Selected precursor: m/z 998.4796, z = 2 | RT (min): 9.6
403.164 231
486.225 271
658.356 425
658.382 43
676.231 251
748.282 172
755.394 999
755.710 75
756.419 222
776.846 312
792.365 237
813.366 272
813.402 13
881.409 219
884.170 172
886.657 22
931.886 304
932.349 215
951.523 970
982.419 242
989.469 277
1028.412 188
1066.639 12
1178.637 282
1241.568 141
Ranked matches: {"(+57.02)-QATQGDC(+57.02)NIPVPPATDVR": "weak, 40%", "anything else": "weak, 60%"}
Measured neutral mass: 1994.945 Da
Annotated peaks:
755.394  y7
951.523  y9
658.356  y6
1178.637  y11
989.469  precursor-18^2
486.225  b4
932.349  b8
1028.412  b9-17
1241.568  b11

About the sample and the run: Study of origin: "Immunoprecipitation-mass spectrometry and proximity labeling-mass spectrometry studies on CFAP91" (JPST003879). Species of origin: Mus musculus. Experimental condition: method: nanoLC-MS/MS, timsTOF Pro. Proteins were proteolysed with trypsin.